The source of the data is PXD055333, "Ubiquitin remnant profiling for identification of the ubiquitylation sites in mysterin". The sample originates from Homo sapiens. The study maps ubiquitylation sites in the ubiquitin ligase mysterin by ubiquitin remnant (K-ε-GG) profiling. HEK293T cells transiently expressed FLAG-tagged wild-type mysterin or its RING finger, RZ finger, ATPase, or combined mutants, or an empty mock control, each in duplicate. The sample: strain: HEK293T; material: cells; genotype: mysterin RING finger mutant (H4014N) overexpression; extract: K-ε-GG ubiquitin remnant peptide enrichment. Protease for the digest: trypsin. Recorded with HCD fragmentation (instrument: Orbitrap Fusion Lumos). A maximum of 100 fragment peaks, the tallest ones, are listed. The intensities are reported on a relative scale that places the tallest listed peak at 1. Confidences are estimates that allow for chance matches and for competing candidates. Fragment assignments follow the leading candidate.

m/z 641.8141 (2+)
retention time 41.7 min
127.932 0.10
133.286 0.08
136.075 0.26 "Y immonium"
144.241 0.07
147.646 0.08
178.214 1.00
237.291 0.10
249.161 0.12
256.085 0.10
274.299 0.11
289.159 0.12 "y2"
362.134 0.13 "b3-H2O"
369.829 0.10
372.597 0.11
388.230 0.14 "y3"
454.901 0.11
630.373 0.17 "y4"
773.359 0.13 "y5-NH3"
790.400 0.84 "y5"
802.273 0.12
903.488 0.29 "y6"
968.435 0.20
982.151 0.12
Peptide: ESYIC[+57.0215]K[+114.0429]VNR (99%)
Mods: carbamidomethylation on C5 and a diglycine remnant of ubiquitin on K6; Share of listed intensity explained: 45%; Species: Homo sapiens; Observed mass: 1281.614 Da; Residues whose order the peaks leave open: E1-Y3, N8-R9